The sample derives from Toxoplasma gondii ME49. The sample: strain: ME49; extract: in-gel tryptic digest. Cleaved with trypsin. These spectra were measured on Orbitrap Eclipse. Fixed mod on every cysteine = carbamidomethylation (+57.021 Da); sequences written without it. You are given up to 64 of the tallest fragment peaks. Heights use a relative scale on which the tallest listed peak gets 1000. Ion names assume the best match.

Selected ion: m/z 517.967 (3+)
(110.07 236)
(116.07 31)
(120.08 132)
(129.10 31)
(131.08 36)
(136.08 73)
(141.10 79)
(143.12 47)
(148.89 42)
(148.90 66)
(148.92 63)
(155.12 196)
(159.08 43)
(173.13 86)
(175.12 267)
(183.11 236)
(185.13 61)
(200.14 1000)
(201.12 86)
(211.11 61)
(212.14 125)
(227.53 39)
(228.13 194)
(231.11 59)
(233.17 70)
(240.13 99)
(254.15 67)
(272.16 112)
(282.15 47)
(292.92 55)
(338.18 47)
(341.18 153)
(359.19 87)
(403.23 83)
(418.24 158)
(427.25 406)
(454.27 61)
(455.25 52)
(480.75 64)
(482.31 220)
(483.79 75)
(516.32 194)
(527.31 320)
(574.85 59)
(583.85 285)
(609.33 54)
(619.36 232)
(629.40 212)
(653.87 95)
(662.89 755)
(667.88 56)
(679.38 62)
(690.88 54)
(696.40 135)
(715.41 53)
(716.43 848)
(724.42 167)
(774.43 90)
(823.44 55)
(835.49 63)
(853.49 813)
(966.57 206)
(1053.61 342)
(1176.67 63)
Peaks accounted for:
- 200.14: a2
- 716.43: y6
- 853.49: y7
- 662.89: y12^2
- 427.25: y7^2
- 1053.61: y9
- 527.31: y9^2
- 583.85: y10^2
- 175.12: y1
- 183.11: internal LS-H2O
- 110.07: imm H
- 619.36: y11^2
- 629.40: y5
- 966.57: y8
- 228.13: b2
- 516.32: y4
- 418.24: y7-H2O^2
- 272.16: internal LSA
- 653.87: y12-H2O^2
- 359.19: internal SALS
- 173.13: internal LS-CO
- 201.12: internal LS
- 403.23: y3
- 483.79: y8^2
- 254.15: internal LSA-H2O
- 835.49: y7-H2O
- 185.13: internal AL
- 211.11: b2-NH3
- 574.85: y10-H2O^2
- 338.18: internal SLH
- 159.08: internal SA
- 131.08: internal SA-CO
What it could be: {"NLSALSLHSLIIDR": 0.99}
Calculated mass: 1550.8780 Da
Bonds covered: 11 of 13
From protein: Tetratricopeptide repeat protein 11, putative (TGME49_263323, A0A125YHR3)
Location: 100-113
Organism: Toxoplasma gondii